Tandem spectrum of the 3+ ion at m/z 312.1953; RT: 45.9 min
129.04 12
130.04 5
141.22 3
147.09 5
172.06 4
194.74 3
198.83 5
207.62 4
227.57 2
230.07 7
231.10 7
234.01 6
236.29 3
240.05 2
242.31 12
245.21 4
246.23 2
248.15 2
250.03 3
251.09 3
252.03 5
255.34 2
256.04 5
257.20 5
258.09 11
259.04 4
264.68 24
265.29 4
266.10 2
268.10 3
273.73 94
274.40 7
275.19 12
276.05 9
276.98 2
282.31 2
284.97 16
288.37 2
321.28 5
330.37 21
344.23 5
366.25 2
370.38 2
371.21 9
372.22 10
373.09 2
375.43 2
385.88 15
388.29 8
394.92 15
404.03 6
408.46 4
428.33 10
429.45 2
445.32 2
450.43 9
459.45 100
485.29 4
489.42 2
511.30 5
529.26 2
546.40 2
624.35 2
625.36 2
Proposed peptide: QFLGTLKK
Posterior probability: 99%
Chemical formula: C44H75N11O11
Theoretical neutral mass: 933.5648 Da
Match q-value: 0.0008
Precursor neutral mass: 933.564 Da
Cleavage: one end was not made by the enzyme
Order not shown by the fragments: Q1-F2
Marked peaks: y1-H2O at 129.04; y1 at 147.09; y4^2+ at 245.21; b2-H2O or y2-NH3 at 258.09; y5-H2O^2+ at 264.68; y5^2+ at 273.73; y2 at 275.19; y6^2+ at 330.37; b3-H2O or y3-NH3 at 371.21; b3-NH3 at 372.22; b3-NH3 M+1 at 373.09; b7-H2O^2+ at 385.88; y3 at 388.29; b7^2+ or y7-H2O^2+ at 394.92

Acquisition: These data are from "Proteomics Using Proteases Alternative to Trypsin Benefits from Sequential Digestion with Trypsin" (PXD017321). Sample: Schizosaccharomyces pombe OY26. Conditions of this sample: strain: oy26; material: whole cell lysate; extract: in-gel digest with AspN. Proteins were proteolysed with Asp-N. Peptides were fragmented with CID and the spectra were recorded on LTQ Orbitrap Elite. Fragment tolerance: 0.5 m/z.